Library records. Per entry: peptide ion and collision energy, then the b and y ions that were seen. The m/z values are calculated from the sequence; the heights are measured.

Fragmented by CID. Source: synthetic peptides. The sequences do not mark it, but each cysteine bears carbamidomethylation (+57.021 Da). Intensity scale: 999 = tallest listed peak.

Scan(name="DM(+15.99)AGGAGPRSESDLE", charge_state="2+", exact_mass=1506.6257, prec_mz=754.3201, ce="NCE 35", data=[
    (261.1445,40,"y2"),
    (263.0696,41,"b2"),
    (334.1067,37,"b3"),
    (376.1714,9,"y3"),
    (391.1282,23,"b4"),
    (415.1847,2,"b9++"),
    (418.1932,3,"y7++"),
    (448.1497,18,"b5"),
    (463.2035,33,"y4"),
    (466.7196,1,"y8++"),
    (495.2303,1,"y9++"),
    (519.1868,81,"b6"),
    (523.2220,13,"b11++"),
    (559.2596,10,"y11++"),
    (566.7380,14,"b12++"),
    (576.2083,35,"b7"),
    (592.2460,24,"y5"),
    (623.2889,73,"y13++"),
    (624.2515,264,"b13++"),
    (673.2610,16,"b8"),
    (679.2781,34,"y6"),
    (680.7935,999,"b14++"),
    (696.8066,40,"y14++"),
    (829.3621,66,"b9"),
    (835.3792,8,"y7"),
    (916.3942,36,"b10"),
    (932.4319,98,"y8"),
    (989.4534,273,"y9"),
    (1045.4368,131,"b11"),
    (1060.4906,57,"y10"),
    (1117.5120,76,"y11"),
    (1132.4688,77,"b12"),
    (1174.5334,104,"y12"),
    (1245.5706,119,"y13"),
    (1247.4957,136,"b13"),
    (1360.5797,15,"b14"),
    (1392.6060,1,"y14")
])

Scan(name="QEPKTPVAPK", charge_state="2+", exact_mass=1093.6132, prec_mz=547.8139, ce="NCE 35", data=[
    (244.1656,217,"y2"),
    (256.1656,5,"y5++"),
    (258.1085,205,"b2"),
    (292.6556,2,"b5++"),
    (306.6894,3,"y6++"),
    (315.2027,59,"y3"),
    (341.1819,3,"b6++"),
    (355.1612,10,"b3"),
    (370.7369,11,"y7++"),
    (414.2711,7,"y4"),
    (419.2633,463,"y8++"),
    (426.2347,27,"b8++"),
    (474.7611,87,"b9++"),
    (483.7846,117,"y9++"),
    (511.3239,153,"y5"),
    (584.3038,20,"b5"),
    (612.3715,102,"y6"),
    (681.3566,18,"b6"),
    (740.4665,27,"y7"),
    (780.4250,21,"b7"),
    (837.5193,999,"y8"),
    (851.4622,143,"b8"),
    (948.5149,107,"b9"),
    (966.5618,27,"y9")
])

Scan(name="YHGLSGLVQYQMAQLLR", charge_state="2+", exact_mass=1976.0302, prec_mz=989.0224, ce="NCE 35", data=[
    (288.2030,24,"y2"),
    (301.1295,301,"b2"),
    (358.1510,189,"b3"),
    (401.2871,92,"y3"),
    (414.2242,2,"b8++"),
    (471.2350,132,"b4"),
    (478.2534,5,"b9++"),
    (529.3456,176,"y4"),
    (558.2671,128,"b5"),
    (600.3828,248,"y5"),
    (615.2885,112,"b6"),
    (623.8144,1,"b11++"),
    (625.3397,9,"y10++"),
    (681.8818,4,"y11++"),
    (689.3347,6,"b12++"),
    (710.3925,93,"y12++"),
    (724.8532,4,"b13++"),
    (728.3726,510,"b7"),
    (731.4233,303,"y6"),
    (753.9085,11,"y13++"),
    (788.8824,19,"b14++"),
    (810.4505,40,"y14++"),
    (827.4410,713,"b8"),
    (838.9612,49,"y15++"),
    (845.4245,34,"b15++"),
    (859.4818,392,"y7"),
    (901.9666,11,"b16++"),
    (955.4996,351,"b9"),
    (1022.5452,603,"y8"),
    (1118.5629,244,"b10"),
    (1150.6038,999,"y9"),
    (1246.6215,165,"b11"),
    (1249.6721,792,"y10"),
    (1362.7562,134,"y11"),
    (1377.6620,137,"b12"),
    (1419.7777,430,"y12"),
    (1448.6991,121,"b13"),
    (1506.8097,534,"y13"),
    (1576.7577,87,"b14"),
    (1619.8938,89,"y14"),
    (1676.9153,659,"y15"),
    (1689.8418,68,"b15"),
    (1802.9258,91,"b16"),
    (1813.9741,2,"y16")
])

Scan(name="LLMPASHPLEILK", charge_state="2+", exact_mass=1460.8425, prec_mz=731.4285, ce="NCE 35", data=[
    (227.1754,43,"b2"),
    (260.1969,11,"y2"),
    (358.2159,32,"b3"),
    (373.2809,28,"y3"),
    (424.2284,5,"b8++"),
    (425.2633,12,"y7++"),
    (455.2686,4,"b4"),
    (468.7793,27,"y8++"),
    (480.7704,4,"b9++"),
    (502.3235,28,"y4"),
    (504.2979,10,"y9++"),
    (526.3058,10,"b5"),
    (545.2917,17,"b10++"),
    (552.8242,999,"y10++"),
    (613.3378,13,"b6"),
    (615.4076,54,"y5"),
    (618.3445,707,"y11++"),
    (658.3758,6,"b12++"),
    (674.8865,240,"y12++"),
    (712.4603,159,"y6"),
    (750.3967,48,"b7"),
    (847.4495,1,"b8"),
    (849.5193,66,"y7"),
    (936.5513,78,"y8"),
    (960.5335,13,"b9"),
    (1007.5884,32,"y9"),
    (1089.5762,58,"b10"),
    (1104.6411,585,"y10"),
    (1202.6602,64,"b11"),
    (1235.6816,50,"y11"),
    (1315.7443,51,"b12")
])

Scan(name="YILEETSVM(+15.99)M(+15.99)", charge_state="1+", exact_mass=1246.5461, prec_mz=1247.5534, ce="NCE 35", data=[
    (390.2387,24,"b3"),
    (412.1570,144,"y3"),
    (499.1891,357,"y4"),
    (519.2813,88,"b4"),
    (600.2368,548,"y5"),
    (648.3239,158,"b5"),
    (729.2794,220,"y6"),
    (749.3716,273,"b6"),
    (836.4036,245,"b7"),
    (858.3220,219,"y7"),
    (935.4720,999,"b8"),
    (971.4060,431,"y8"),
    (1082.5074,629,"b9"),
    (1084.4901,14,"y9")
])

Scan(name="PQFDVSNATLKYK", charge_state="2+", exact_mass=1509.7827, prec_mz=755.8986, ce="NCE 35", data=[
    (226.1186,204,"b2"),
    (310.1761,196,"y2"),
    (362.2236,9,"y6++"),
    (373.1870,167,"b3"),
    (419.2451,14,"y7++"),
    (438.2711,141,"y3"),
    (488.2140,426,"b4"),
    (512.2953,43,"y9++"),
    (551.3552,120,"y4"),
    (587.2824,392,"b5"),
    (601.3142,25,"b11++"),
    (643.3430,178,"y11++"),
    (652.4028,154,"y5"),
    (674.3144,124,"b6"),
    (682.8459,206,"b12++"),
    (707.3723,258,"y12++"),
    (723.4399,401,"y6"),
    (788.3574,45,"b7"),
    (837.4828,201,"y7"),
    (859.3945,93,"b8"),
    (924.5149,810,"y8"),
    (960.4421,41,"b9"),
    (1023.5833,501,"y9"),
    (1073.5262,116,"b10"),
    (1138.6102,403,"y10"),
    (1201.6212,167,"b11"),
    (1285.6787,999,"y11"),
    (1364.6844,61,"b12"),
    (1413.7373,22,"y12")
])

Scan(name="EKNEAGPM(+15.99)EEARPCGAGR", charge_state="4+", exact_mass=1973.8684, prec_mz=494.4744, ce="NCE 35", data=[
    (175.1190,1,"y1"),
    (232.1404,1,"y2"),
    (258.1448,4,"b2"),
    (258.4660,4,"y7+++"),
    (260.6185,2,"y5++"),
    (282.1451,1,"y8+++"),
    (286.6374,4,"b5++"),
    (303.1775,3,"y3"),
    (309.1448,31,"y6++"),
    (315.1481,11,"b6++"),
    (325.1593,6,"y9+++"),
    (360.1990,6,"y4"),
    (363.6745,5,"b7++"),
    (368.1735,29,"y10+++"),
    (372.1878,5,"b3"),
    (387.1954,52,"y7++"),
    (417.1852,2,"y11+++"),
    (422.7140,211,"y8++"),
    (437.1922,29,"b8++"),
    (449.5362,999,"y12+++"),
    (453.5384,6,"b12+++"),
    (468.5433,910,"y13+++"),
    (485.8893,729,"b13+++"),
    (487.2353,221,"y9++"),
    (501.2303,5,"b4"),
    (501.7135,5,"b9++"),
    (520.2296,3,"y5"),
    (535.2366,18,"y15+++"),
    (539.2328,6,"b14+++"),
    (551.7565,658,"y10++"),
    (566.2348,19,"b10++"),
    (572.2675,43,"b5"),
    (573.2509,145,"y16+++"),
    (581.9190,2,"b16+++"),
    (600.9261,1,"b17+++"),
    (617.2824,29,"y6"),
    (625.2742,110,"y11++"),
    (629.2889,29,"b6"),
    (673.8006,63,"y12++"),
    (702.3113,60,"y13++"),
    (726.3417,5,"b7"),
    (808.3456,2,"b14++"),
    (844.4207,1,"y8"),
    (859.3727,1,"y16++"),
    (873.3771,1,"b8"),
    (923.4202,1,"y17++"),
    (973.4632,1,"y9"),
    (1102.5059,1,"y10")
])

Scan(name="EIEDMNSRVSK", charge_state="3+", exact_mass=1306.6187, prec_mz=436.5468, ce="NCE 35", data=[
    (147.1128,6,"y1"),
    (167.1103,1,"y3++"),
    (234.1448,15,"y2"),
    (243.1339,11,"b2"),
    (245.1608,25,"y4++"),
    (288.6768,75,"y5++"),
    (333.2133,32,"y3"),
    (345.6983,290,"y6++"),
    (372.1765,7,"b3"),
    (411.2185,259,"y7++"),
    (468.7320,999,"y8++"),
    (487.2035,4,"b4"),
    (488.2137,5,"b8++"),
    (489.3144,2,"y4"),
    (533.2533,360,"y9++"),
    (537.7479,6,"b9++"),
    (589.7953,7,"y10++"),
    (618.2440,2,"b5"),
    (690.3893,1,"y6"),
    (732.2869,1,"b6"),
    (975.4200,1,"b8")
])

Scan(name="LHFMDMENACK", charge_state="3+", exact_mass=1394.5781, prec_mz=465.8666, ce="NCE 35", data=[
    (147.1128,37,"y1"),
    (154.0754,1,"y2++"),
    (189.5939,2,"y3++"),
    (199.6130,2,"b3++"),
    (251.1503,56,"b2"),
    (265.1332,3,"b4++"),
    (307.1435,78,"y2"),
    (311.1367,99,"y5++"),
    (376.6569,150,"y6++"),
    (378.1806,250,"y3"),
    (388.1669,276,"b6++"),
    (398.2187,25,"b3"),
    (434.1704,39,"y7++"),
    (452.6882,873,"b7++"),
    (492.2235,999,"y4"),
    (499.6906,11,"y8++"),
    (509.7097,176,"b8++"),
    (529.2592,75,"b4"),
    (545.2283,77,"b9++"),
    (573.2249,30,"y9++"),
    (621.2661,373,"y5"),
    (625.2436,215,"b10++"),
    (641.7543,4,"y10++"),
    (644.2861,291,"b5"),
    (752.3066,24,"y6"),
    (775.3266,230,"b6"),
    (867.3335,7,"y7"),
    (904.3692,66,"b7"),
    (998.3740,1,"y8"),
    (1018.4121,2,"b8"),
    (1089.4492,2,"b9")
])